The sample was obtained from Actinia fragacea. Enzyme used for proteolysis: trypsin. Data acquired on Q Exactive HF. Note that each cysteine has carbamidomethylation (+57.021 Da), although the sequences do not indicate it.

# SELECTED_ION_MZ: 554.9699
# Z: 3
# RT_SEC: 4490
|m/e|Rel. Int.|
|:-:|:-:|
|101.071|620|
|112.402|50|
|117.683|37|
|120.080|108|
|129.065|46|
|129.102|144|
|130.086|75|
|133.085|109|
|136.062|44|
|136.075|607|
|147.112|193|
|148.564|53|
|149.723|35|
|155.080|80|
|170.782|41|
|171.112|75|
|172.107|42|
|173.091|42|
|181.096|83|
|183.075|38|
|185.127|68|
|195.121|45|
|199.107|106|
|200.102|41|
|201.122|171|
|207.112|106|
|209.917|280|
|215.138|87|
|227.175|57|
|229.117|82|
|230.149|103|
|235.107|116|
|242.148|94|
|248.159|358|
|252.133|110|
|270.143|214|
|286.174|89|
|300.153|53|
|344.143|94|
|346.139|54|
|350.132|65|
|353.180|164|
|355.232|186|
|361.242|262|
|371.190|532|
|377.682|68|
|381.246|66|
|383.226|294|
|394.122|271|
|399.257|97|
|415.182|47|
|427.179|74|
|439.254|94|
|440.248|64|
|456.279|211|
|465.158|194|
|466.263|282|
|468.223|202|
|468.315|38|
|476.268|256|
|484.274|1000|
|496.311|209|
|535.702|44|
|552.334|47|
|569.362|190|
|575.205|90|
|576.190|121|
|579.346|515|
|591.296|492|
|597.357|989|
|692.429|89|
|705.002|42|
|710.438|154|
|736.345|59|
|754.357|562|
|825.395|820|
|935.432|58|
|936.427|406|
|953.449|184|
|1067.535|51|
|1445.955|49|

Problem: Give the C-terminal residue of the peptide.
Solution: Lysine (K)

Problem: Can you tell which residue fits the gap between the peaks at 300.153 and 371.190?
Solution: Here the gap is 71.037, a match for alanine (A) with its residue mass of 71.037.

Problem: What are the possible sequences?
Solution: TPTAILIQAYDDLTK, confident

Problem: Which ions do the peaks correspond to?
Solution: 147.112 is y1 +K, 248.159 is y2 +T, 361.242 is y3 +L, 476.268 is y4 +D, 591.296 is y5 +D, 754.357 is y6 +Y, 377.682 is y6^2, 825.395 is y7 +A, 953.449 is y8 +Q, 199.107 is b2 +TP, 300.153 is b3 +T, 371.190 is b4 +A, 484.274 is b5 +I, 597.357 is b6 +L, 710.438 is b7 +I, 129.102 is y1-H2O, 130.086 is y1-NH3, 230.149 is y2-H2O, 736.345 is y6-H2O, 935.432 is y8-H2O, 936.427 is y8-NH3, 468.223 is y8-H2O^2, 181.096 is b2-H2O, 353.180 is b4-H2O, 466.263 is b5-H2O, 579.346 is b6-H2O, 692.429 is b7-H2O, 171.112 is a2, 456.279 is a5, 569.362 is a6, 155.080 is internal TA-H2O, 172.107 is internal QA-CO, 173.091 is internal TA, 185.127 is internal AI, 200.102 is internal QA, 201.122 is internal DL-CO, 207.112 is internal AY-CO, 215.138 is internal LT, 227.175 is internal IL, 229.117 is internal DL, 235.107 is internal AY, 242.148 is internal IQ, 252.133 is internal PTA-H2O, 270.143 is internal PTA, 286.174 is internal TAI, 344.143 is internal DDL, 350.132 is internal AYD, 355.232 is internal LIQ, 383.226 is internal PTAI, 394.122 is internal YDD, 399.257 is internal TAIL, 465.158 is internal AYDD, 468.315 is internal ILIQ, 496.311 is internal PTAIL, 101.071 is imm(Q), 136.075 is imm(Y)

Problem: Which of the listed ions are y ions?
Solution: y1, y2, y3, y4, y5, y6, y7 and y8.

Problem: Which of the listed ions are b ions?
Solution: b2, b3, b4, b5, b6 and b7.